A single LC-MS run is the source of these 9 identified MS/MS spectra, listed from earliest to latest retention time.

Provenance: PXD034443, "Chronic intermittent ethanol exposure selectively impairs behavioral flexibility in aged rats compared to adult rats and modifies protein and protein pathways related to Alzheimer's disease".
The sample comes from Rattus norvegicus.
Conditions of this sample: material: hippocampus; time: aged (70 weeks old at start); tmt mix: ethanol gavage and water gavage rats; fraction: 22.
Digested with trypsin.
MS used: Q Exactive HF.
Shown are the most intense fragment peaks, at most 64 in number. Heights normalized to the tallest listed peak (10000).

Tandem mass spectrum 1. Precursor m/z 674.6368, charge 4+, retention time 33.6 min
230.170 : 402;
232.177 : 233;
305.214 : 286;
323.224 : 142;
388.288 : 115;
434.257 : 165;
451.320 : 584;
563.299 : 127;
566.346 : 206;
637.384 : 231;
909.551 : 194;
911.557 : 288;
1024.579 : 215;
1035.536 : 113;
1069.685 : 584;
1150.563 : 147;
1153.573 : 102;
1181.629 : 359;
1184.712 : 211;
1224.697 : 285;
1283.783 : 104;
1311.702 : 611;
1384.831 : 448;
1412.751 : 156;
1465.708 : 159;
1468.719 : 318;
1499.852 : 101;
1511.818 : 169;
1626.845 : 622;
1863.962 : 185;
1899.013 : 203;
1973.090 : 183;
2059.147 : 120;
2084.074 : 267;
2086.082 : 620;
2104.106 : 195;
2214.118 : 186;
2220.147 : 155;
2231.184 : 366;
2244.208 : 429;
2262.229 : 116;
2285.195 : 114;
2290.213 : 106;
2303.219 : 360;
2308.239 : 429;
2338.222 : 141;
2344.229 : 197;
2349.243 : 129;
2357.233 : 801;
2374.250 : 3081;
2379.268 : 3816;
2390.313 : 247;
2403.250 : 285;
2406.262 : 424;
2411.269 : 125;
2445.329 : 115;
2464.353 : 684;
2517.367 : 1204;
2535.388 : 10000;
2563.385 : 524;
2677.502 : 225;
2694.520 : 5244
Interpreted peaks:
ion	m/z
y1 +K(+304.21)	451.320
y2 +D	566.346
y3 +A	637.384
y4 +K(+304.21)	1069.685
y5 +D	1184.712
y6 +V	1283.783
y7 +T	1384.831
y8 +D	1499.852
b1 +(+304.21)-E	434.257
b2 +E	563.299
b6	1311.702
b7 +T	1412.751
b8 +V	1511.818
b9 +D	1626.845
b10 +K(+304.21)	2059.147
tag ion	305.214
Suggested sequence: (+304.21)-EESK(+304.21)NDTVDK(+304.21)ADK(+304.21)
Probability: 90%
PTMs: a TMTpro tag on the N-terminus, a TMTpro tag on K4, a TMTpro tag on K10 and a TMTpro tag on K13 | Order taken from the database: S3-N5

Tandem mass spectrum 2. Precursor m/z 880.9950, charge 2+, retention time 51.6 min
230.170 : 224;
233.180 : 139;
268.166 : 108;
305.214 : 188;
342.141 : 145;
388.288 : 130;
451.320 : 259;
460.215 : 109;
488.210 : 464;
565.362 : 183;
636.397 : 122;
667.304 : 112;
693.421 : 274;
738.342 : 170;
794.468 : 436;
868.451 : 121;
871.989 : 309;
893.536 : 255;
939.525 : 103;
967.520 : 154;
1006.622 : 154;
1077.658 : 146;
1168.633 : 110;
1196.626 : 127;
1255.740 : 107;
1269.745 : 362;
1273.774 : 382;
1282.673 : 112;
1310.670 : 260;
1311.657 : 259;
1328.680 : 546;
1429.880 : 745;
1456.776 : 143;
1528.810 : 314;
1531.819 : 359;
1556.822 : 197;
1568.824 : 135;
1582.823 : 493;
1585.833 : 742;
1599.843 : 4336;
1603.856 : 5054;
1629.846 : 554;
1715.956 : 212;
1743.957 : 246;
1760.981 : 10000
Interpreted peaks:
ion	m/z
y1 +K(+304.21)	451.320
y2 +N	565.362
y3 +A	636.397
y4 +G	693.421
y5 +T	794.468
y6 +V	893.536
y7 +L	1006.622
y8 +A	1077.658
y10 +PV	1273.774
y11 +R	1429.880
b4	488.210
b8	868.451
b9 +V	967.520
b12 +TGA	1196.626
b13 +N	1310.670
b6-NH3	667.304
b7-NH3	738.342
a4	460.215
a9	939.525
a12	1168.633
a13	1282.673
precursor-H2O++	871.989
precursor	1760.981
tag ion	305.214
Suggested sequence: (+42.01)-SSDRPVALVTGANK(+304.21)
Probability: 99%
PTMs: acetylation on the N-terminus and a TMTpro tag on K14 | Order taken from the database: S1-D3, P5-V6

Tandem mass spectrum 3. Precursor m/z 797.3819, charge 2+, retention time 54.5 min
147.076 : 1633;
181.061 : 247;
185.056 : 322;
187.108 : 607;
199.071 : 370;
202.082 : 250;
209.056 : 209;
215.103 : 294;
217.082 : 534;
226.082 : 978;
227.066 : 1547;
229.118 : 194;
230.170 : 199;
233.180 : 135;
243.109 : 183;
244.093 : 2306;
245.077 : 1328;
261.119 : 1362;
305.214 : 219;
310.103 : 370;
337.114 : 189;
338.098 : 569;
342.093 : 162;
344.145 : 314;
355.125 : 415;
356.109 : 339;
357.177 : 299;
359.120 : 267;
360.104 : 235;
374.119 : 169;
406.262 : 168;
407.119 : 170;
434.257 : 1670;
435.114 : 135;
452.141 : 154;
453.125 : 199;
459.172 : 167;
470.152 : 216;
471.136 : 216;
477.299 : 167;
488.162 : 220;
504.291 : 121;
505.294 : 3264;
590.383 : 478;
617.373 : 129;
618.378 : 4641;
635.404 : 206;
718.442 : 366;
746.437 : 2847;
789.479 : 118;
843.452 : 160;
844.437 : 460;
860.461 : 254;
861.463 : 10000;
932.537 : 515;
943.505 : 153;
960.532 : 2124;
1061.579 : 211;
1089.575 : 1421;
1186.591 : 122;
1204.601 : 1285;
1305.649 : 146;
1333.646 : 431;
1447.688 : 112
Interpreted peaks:
ion	m/z
y1 +Q	147.076
y2 +N	261.119
b1 +(+304.21)-E	434.257
b2 +A	505.294
b3 +L	618.378
b4 +Q	746.437
b5 +D	861.463
b6 +V	960.532
b7 +E	1089.575
b8 +D	1204.601
b9 +E	1333.646
b10 +N	1447.688
y2-H2O	243.109
y2-NH3	244.093
y4-NH3	488.162
b5-H2O	843.452
b5-NH3	844.437
b6-NH3	943.505
b8-H2O	1186.591
a1	406.262
a2	477.299
a3	590.383
a4	718.442
a6	932.537
a7	1061.579
a9	1305.649
int(DV-CO)	187.108
int(DV)	215.103
int(ED-CO)	217.082
int(ED-H2O)	227.066
int(VE)	229.118
int(ED)	245.077
int(DVE)	344.145
int(EDE-H2O)	356.109
int(LQD)	357.177
int(DEN)	359.120
int(EDE)	374.119
int(DVED)	459.172
tag ion	305.214
Suggested sequence: (+304.21)-EALQDVEDENQ
Probability: 99%
PTMs: a TMTpro tag on the N-terminus | Protein's organism: Rattus norvegicus | Order taken from the database: none

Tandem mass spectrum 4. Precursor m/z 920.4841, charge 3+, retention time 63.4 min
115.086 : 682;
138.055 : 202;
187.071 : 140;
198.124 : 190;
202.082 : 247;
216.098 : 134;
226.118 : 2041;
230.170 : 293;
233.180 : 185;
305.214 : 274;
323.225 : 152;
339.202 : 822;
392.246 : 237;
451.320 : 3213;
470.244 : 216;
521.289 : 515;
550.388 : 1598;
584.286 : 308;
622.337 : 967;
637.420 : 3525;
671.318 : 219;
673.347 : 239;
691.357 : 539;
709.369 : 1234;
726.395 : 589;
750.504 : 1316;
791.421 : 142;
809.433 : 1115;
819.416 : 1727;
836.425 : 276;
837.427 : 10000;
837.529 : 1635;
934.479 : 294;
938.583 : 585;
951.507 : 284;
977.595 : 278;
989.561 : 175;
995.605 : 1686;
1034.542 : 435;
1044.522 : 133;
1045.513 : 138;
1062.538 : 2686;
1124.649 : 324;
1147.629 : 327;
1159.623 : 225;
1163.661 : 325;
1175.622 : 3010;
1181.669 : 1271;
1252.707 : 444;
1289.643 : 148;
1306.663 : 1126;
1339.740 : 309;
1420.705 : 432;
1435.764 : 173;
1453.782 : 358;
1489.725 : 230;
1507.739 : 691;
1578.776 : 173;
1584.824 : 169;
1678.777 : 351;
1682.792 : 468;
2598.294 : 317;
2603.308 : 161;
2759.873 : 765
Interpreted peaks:
ion	m/z
y1 +K(+304.21)	451.320
y2 +V	550.388
y3 +S	637.420
y4 +L	750.504
y5 +S	837.529
y6 +T	938.583
y7 +G	995.605
y8 +E	1124.649
y9 +G	1181.669
y10 +A	1252.707
y11 +S	1339.740
y12 +N	1453.782
y13 +M	1584.824
b1 +(+304.21)-S	392.246
b2 +E	521.289
b3 +T	622.337
b4 +S	709.369
b5 +Q	837.427
b6 +P	934.479
b7 +Q	1062.538
b8 +L	1175.622
b9 +M	1306.663
b10 +N	1420.705
b11 +S	1507.739
b12 +A	1578.776
y7-H2O	977.595
y9-H2O	1163.661
y12-H2O	1435.764
b4-H2O	691.357
b5-H2O	819.416
b7-H2O	1044.522
b7-NH3	1045.513
b9-NH3	1289.643
b11-H2O	1489.725
a5	809.433
a7	1034.542
a8	1147.629
int(GE)	187.071
int(QP-CO)	198.124
int(NS)	202.082
int(SQ)	216.098
int(QP)	226.118
int(PQL)	339.202
int(PQLM)	470.244
int(PQLMN)	584.286
int(PQLMNS)	671.318
tag ion	305.214
Suggested sequence: (+304.21)-SETSQPQLMNSAGEGTSLSVK(+304.21)
Probability: 99%
PTMs: a TMTpro tag on the N-terminus and a TMTpro tag on K21 | Protein's organism: Rattus norvegicus | Order taken from the database: none

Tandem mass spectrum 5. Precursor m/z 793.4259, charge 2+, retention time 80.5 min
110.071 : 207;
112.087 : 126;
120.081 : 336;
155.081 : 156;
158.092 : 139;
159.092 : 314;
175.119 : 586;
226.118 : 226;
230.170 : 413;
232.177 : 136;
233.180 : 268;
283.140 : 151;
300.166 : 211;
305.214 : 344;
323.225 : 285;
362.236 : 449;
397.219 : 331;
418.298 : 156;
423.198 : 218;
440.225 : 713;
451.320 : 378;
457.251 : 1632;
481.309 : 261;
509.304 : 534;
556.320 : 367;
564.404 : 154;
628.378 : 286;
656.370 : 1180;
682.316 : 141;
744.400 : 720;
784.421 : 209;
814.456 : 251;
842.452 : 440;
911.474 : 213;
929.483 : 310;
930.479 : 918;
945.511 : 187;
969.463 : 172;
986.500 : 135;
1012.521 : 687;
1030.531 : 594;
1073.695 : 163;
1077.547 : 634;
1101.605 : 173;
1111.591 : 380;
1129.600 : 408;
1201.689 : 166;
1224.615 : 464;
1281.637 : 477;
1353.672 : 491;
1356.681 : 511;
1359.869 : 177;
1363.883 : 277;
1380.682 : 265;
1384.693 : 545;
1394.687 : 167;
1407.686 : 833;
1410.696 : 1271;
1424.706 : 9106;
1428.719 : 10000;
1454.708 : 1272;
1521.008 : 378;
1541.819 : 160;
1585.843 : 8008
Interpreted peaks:
ion	m/z
y1 +R	175.119
y5	457.251
y6 +V	556.320
y8 +ST	744.400
y9 +W	930.479
y10 +F	1077.547
y11 +F	1224.615
b1 +(+304.21)-G	362.236
b2 +F	509.304
b3 +F	656.370
b4 +W	842.452
b5 +S	929.483
b6 +T	1030.531
b7 +V	1129.600
y1-NH3	158.092
y5-NH3	440.225
b5-H2O	911.474
b6-H2O	1012.521
b7-H2O	1111.591
a2	481.309
a3	628.378
a4	814.456
a7	1101.605
precursor-H2O++	784.421
precursor	1585.843
int(PGA)	226.118
int(PGAG)	283.140
immonium R-NH3	112.087
immonium F	120.081
immonium W	159.092
tag ion	305.214
Suggested sequence: (+304.21)-GFFWSTVPGAGR
Probability: 99%
PTMs: a TMTpro tag on the N-terminus | Order taken from the database: P8-G11

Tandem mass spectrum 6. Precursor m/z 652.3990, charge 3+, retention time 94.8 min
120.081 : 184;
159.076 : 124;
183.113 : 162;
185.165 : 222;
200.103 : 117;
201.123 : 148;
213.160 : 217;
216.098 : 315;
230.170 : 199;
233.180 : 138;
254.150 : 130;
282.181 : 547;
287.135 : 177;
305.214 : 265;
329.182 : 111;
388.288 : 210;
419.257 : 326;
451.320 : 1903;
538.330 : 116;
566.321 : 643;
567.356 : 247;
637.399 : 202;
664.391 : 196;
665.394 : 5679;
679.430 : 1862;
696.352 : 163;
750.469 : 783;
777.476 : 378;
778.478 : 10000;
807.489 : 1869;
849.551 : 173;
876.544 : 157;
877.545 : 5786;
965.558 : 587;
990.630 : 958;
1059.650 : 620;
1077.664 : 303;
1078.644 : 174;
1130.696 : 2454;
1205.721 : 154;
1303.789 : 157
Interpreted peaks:
ion	m/z
y1 +K(+304.21)	451.320
y3 +LD	679.430
y4 +A	750.469
y5 +G	807.489
y7 +SA	965.558
y8 +L	1078.644
b1 +(+304.21)-N	419.257
b2 +F	566.321
b3 +V	665.394
b4 +L	778.478
b5 +V	877.545
b6 +L	990.630
b7 +S	1077.664
b9 +AG	1205.721
b7-H2O	1059.650
b8-H2O	1130.696
a2	538.330
a3	637.399
a5	849.551
int(SA)	159.076
int(LS-H2O)	183.113
int(VL-CO)	185.165
int(AGA)	200.103
int(LS)	201.123
int(VL)	213.160
int(SAG)	216.098
int(SAGA)	287.135
int(LSAG)	329.182
immonium F	120.081
tag ion	305.214
Suggested sequence: (+304.21)-NFVLVLSAGALDK(+304.21)
Probability: 99%
PTMs: a TMTpro tag on the N-terminus and a TMTpro tag on K13 | Protein's organism: Rattus norvegicus | Order taken from the database: L11-D12

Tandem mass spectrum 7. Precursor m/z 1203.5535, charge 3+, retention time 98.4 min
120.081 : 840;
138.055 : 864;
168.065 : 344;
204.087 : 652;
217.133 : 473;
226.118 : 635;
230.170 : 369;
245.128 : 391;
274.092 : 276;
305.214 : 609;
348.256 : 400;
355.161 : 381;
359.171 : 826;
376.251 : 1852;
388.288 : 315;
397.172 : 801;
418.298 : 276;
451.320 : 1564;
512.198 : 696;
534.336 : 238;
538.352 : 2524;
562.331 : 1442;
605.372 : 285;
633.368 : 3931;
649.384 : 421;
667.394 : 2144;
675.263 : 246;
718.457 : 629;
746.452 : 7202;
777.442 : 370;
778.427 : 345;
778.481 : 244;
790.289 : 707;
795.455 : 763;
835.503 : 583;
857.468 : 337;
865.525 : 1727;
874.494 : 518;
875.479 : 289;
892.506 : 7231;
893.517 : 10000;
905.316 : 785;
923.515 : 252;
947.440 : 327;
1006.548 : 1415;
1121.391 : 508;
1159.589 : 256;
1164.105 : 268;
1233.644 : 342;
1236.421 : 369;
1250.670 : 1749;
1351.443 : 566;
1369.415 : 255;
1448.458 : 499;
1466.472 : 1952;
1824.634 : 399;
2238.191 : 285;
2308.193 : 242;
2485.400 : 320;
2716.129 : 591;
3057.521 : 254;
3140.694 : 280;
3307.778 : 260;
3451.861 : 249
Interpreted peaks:
ion	m/z
y1 +K(+304.21)	451.320
y2 +S	538.352
y3 +E	667.394
y4 +Q	795.455
y5 +P	892.506
y6 +N	1006.548
y8 +PF	1250.670
y21	2716.129
b1 +(+304.21)-A	376.251
b2 +W	562.331
b3 +A	633.368
b4 +L	746.452
b5 +F	893.517
y3-H2O	649.384
y4-H2O	777.442
y4-NH3	778.427
y5-H2O	874.494
y5-NH3	875.479
y8-NH3	1233.644
a1	348.256
a2	534.336
a3	605.372
a4	718.457
a5	865.525
int(FP-CO)	217.133
int(PQ)	226.118
int(FP)	245.128
int(PQE)	355.161
int(PFN)	359.171
int(PPSD)	397.172
int(PPSDD)	512.198
int(PPSDDY)	675.263
immonium F	120.081
tag ion	305.214
Suggested sequence: (+304.21)-AWALFPPSDDYDDTDDDDPFNPQESK(+304.21)
Probability: 90%
PTMs: a TMTpro tag on the N-terminus and a TMTpro tag on K26 | Protein's organism: Rattus norvegicus | Order taken from the database: P6-D18, P19-F20

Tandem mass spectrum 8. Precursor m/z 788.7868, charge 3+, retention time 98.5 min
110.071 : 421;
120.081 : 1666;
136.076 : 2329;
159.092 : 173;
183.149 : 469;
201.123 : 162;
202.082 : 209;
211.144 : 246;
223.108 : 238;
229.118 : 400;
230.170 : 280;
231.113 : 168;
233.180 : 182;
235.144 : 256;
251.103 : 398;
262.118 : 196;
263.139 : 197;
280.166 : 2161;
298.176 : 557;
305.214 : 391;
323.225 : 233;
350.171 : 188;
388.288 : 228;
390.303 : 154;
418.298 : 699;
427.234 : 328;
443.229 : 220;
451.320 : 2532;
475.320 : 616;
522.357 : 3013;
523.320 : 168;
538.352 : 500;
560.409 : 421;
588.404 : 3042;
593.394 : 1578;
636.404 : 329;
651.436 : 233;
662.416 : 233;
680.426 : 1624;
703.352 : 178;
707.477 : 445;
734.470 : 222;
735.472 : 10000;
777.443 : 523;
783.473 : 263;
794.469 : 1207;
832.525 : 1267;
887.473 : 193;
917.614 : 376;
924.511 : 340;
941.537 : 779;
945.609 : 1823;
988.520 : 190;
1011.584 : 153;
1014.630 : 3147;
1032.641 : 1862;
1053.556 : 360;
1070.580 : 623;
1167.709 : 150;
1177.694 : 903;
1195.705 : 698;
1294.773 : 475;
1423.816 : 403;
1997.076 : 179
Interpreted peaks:
ion	m/z
y1 +K(+304.21)	451.320
y2 +A	522.357
y3 +A	593.394
y4 +S	680.426
y5 +N	794.469
y6 +F	941.537
y7 +E	1070.580
b1 +(+304.21)-I	418.298
b2 +G	475.320
b3 +I	588.404
b4 +F	735.472
b5 +P	832.525
b6 +I	945.609
b7 +S	1032.641
b8 +Y	1195.705
b9 +V	1294.773
b10 +E	1423.816
y4-H2O	662.416
y5-NH3	777.443
y6-NH3	924.511
y7-NH3	1053.556
b7-H2O	1014.630
b8-H2O	1177.694
a1	390.303
a3	560.409
a4	707.477
a6	917.614
a8	1167.709
int(PI-CO)	183.149
int(IS)	201.123
int(NS)	202.082
int(PI)	211.144
int(SY-CO)	223.108
int(VE)	229.118
int(YV-CO)	235.144
int(SY)	251.103
int(FN)	262.118
int(YV)	263.139
int(PIS-H2O)	280.166
int(PIS)	298.176
int(SYV)	350.171
immonium F	120.081
immonium Y	136.076
tag ion	305.214
Suggested sequence: (+304.21)-IGIFPISYVEFNSAAK(+304.21)
Probability: 99%
PTMs: a TMTpro tag on the N-terminus and a TMTpro tag on K16 | Order taken from the database: none

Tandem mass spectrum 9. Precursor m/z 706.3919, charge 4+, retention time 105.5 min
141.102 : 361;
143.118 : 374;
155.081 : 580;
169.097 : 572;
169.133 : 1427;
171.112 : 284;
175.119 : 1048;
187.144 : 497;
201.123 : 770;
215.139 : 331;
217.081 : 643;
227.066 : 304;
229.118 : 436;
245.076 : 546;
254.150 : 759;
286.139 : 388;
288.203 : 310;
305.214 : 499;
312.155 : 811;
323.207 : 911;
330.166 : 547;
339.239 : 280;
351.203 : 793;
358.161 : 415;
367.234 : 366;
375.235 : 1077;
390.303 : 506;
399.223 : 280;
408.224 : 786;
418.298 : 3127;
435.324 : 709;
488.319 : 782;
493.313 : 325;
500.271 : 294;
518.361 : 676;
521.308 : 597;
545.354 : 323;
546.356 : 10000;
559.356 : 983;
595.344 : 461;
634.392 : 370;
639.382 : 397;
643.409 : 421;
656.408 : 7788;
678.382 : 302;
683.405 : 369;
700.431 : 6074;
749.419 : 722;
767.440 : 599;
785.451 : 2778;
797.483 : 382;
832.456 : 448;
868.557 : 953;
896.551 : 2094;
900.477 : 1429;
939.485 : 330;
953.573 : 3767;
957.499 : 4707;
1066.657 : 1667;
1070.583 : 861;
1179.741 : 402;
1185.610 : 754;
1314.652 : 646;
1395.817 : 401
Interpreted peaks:
ion	m/z
y1 +R	175.119
y2 +L	288.203
y3 +S	375.235
y4 +L	488.319
y5 +A	559.356
y6 +P	656.408
y7 +E	785.451
y8 +D	900.477
y9 +G	957.499
y10 +L	1070.583
y11 +D	1185.610
y12 +E	1314.652
b1 +(+304.21)-L	418.298
b2 +Q	546.356
b3 +P	643.409
b4 +G	700.431
b5 +P	797.483
b6 +V	896.551
b7 +G	953.573
b8 +L	1066.657
b9 +L	1179.741
b11 +DT	1395.817
y6-NH3	639.382
y7-H2O	767.440
y9-H2O	939.485
b4-NH3	683.405
a1	390.303
a2	518.361
a6	868.557
int(PA-CO)	141.102
int(GL-CO)	143.118
int(PG)	155.081
int(PA)	169.097
int(GL)	171.112
int(TI-CO)	187.144
int(LS)	201.123
int(TI)	215.139
int(DT)	217.081
int(ED-H2O)	227.066
int(LD)	229.118
int(ED)	245.076
int(GPV)	254.150
int(DLG)	286.139
int(LDT-H2O)	312.155
int(LDT)	330.166
int(PGPV)	351.203
int(IED)	358.161
int(PVGL)	367.234
int(GLLD)	399.223
int(PGPVG)	408.224
int(PGPVGL)	521.308
int(PVGLLD)	595.344
tag ion	305.214
Suggested sequence: (+304.21)-LQPGPVGLLDTIEDLGDEPALSLR
Probability: 99%
PTMs: a TMTpro tag on the N-terminus | Order taken from the database: D10-T11